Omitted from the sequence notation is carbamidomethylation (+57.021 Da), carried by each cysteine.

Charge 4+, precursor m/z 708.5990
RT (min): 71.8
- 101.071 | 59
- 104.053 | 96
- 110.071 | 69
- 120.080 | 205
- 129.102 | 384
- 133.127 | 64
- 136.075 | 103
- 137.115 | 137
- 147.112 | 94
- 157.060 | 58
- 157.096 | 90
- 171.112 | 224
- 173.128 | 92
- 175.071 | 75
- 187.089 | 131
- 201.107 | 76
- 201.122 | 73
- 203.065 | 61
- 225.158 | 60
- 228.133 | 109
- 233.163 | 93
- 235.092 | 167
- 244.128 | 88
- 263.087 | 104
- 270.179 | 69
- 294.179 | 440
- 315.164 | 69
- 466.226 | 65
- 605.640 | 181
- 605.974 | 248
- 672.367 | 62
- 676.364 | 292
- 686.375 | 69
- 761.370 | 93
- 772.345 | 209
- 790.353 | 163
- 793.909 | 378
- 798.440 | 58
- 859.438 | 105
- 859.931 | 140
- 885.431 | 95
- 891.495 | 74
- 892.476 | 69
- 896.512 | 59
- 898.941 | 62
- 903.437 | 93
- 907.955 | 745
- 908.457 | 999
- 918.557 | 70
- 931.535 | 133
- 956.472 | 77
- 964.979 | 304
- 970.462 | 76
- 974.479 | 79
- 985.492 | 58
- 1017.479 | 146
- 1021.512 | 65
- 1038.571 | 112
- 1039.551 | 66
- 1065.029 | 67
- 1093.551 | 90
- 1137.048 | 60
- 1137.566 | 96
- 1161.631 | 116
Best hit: IGVSSDSGSINPMSEGFKFSKPIGDFK
Probability: 0.99
Mass error: -6.3 ppm; Share of listed intensity explained: 74%; Backbone bonds with an ion: 15 of 26; From protein: Nuclear pore complex protein Nup153 (NUP153, P49790); Protein positions: 934-960; Stretches of unproven order: I1-G2, S4-D6, S14-F19, S20-K21, P22-I23, G24-D25
Assigned peaks: {"147.112": "y1 +K", "294.179": "y2 +F", "466.226": "y4 +GD", "676.364": "y6 +PI", "891.495": "y8 +SK", "793.909": "y14++", "859.438": "y15++ +M", "907.955": "y16++ +P", "605.640": "y16+++", "964.979": "y17++ +N", "1021.512": "y18++ +I", "1065.029": "y19++ +S", "1093.551": "y20++ +G", "1137.048": "y21++ +S", "171.112": "b2 +IG", "270.179": "b3 +V", "790.353": "b9", "903.437": "b10 +I", "1017.479": "b11 +N", "129.102": "y1-H2O", "898.941": "y16-H2O++", "956.472": "y17-NH3++", "772.345": "b9-H2O", "885.431": "b10-H2O", "157.060": "int SS-H2O", "157.096": "int GV", "173.128": "int SI-CO", "175.071": "int SS", "201.122": "int SI", "203.065": "int SD", "228.133": "int IN", "244.128": "int GVS", "315.164": "int SIN", "104.053": "immonium M", "120.080": "immonium F", "605.974": "y16+++ iso1", "908.457": "y16++ iso1"}

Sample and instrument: Sample species: Homo sapiens. Sample details: extract: whole proteome; method: triplex SILAC (light/medium/heavy), basic reversed-phase fractionation, Q Exactive; silac mix: light lenalidomide 1 uM, medium lenalidomide 10 uM, heavy DMSO; fraction: 21. The proteins had been digested by trypsin. Fragmentation method: HCD.